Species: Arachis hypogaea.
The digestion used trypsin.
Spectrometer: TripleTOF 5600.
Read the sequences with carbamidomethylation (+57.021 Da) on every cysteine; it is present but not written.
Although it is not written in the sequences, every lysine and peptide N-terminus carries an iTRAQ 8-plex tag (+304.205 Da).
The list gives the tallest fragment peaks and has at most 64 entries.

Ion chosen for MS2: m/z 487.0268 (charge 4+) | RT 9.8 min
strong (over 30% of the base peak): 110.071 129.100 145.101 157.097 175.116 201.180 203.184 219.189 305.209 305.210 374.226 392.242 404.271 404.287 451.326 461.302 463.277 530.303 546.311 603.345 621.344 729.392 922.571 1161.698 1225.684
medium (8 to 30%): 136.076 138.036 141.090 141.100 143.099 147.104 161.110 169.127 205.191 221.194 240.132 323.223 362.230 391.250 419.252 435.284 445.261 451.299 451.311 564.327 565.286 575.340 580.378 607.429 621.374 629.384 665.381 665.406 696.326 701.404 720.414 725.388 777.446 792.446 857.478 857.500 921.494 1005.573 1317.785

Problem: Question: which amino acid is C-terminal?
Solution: That is lysine (K).

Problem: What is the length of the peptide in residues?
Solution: 13 residues.

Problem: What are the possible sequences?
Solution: SATGVGVM[Oxidation]LSDRK
Assignment confidence: very strong, 99%
Runners-up: none close

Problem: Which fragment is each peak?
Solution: 305.210 (whole tag), 392.242 (b(1)), 435.284 (a(2)), 445.261 (b(2)-H2O), 451.311 (y(1)), 463.277 (b(2)), 546.311 (b(3)-H2O), 564.327 (b(3)), 603.345 (b(4)-H2O), 607.429 (y(2)), 621.344 (b(4)), 720.414 (b(5)), 777.446 (b(6)), 792.446 (y(4)-NH3), 922.571 (y(5)), 1225.684 (y(8))

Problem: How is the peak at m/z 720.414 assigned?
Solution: The ion observed at m/z 720.414 is b(5). It represents the first 5 residues (SATGV), charge 1+.

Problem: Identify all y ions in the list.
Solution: y1, y2, y5 and y8.